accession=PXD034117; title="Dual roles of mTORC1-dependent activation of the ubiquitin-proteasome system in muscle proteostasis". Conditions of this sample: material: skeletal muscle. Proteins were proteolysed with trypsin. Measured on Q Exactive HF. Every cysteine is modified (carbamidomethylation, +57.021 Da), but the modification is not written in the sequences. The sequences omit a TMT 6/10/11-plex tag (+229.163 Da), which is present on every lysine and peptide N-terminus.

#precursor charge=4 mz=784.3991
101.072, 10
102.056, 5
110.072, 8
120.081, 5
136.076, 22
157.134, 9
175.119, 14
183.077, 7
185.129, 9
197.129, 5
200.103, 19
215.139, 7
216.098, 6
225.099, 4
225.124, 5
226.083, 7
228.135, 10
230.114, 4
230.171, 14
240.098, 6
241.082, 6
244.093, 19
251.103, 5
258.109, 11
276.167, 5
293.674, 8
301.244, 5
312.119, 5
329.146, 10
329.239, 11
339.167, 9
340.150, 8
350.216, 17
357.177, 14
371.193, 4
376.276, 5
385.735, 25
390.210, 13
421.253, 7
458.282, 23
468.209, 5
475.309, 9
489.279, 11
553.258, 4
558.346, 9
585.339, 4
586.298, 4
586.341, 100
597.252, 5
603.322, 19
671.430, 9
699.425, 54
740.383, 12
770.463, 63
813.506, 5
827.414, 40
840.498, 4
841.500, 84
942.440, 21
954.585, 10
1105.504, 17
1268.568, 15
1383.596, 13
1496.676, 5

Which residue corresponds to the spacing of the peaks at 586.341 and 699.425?
Gap: 113.084 | Match: leucine or isoleucine (L/I) | Residue mass: 113.084

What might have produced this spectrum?
VEQIAAIAQELNELDYYDSHNVNTR
Estimated confidence: 99%

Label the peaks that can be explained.
101.07: immonium Q
102.06: immonium E
110.07: immonium H
136.08: immonium Y
157.13: internal-IA-CO
175.12: y1
185.13: internal-IA
200.10: internal-AQ
216.10: internal-NT
225.10: internal-SH
226.08: internal-NE-H2O
228.14: internal-LN
230.11: internal-EQ-CO
230.17: whole tag
240.10: internal-EQ-H2O
244.09: internal-NE
258.11: internal-EQ
276.17: y2
301.24: a1
329.15: internal-AQE
329.24: b1
339.17: internal-ELN-H2O
357.18: internal-ELN
371.19: internal-EQI
390.21: y3
458.28: b2
489.28: y4
553.26: y9 2+
558.35: a3
586.30: y5-NH3
586.34: b3
603.32: y5
671.43: a4
699.43: b4
740.38: y6
770.46: b5
813.51: a6
827.41: y7
841.50: b6
942.44: y8
954.59: b7
1105.50: y9
1268.57: y10
1383.60: y11
1496.68: y12

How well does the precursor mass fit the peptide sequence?
We calculate m/z 784.3953, so the error is +4.9 ppm.

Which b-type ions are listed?
b1, b2, b3, b4, b5, b6 and b7.

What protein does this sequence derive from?
Alpha-actinin-4 (Actn4, P57780), residues 471 to 495.

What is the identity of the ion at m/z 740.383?
m/z 740.383 is identified as y6, representing the last 6 residues (HNVNTR), charge 1+.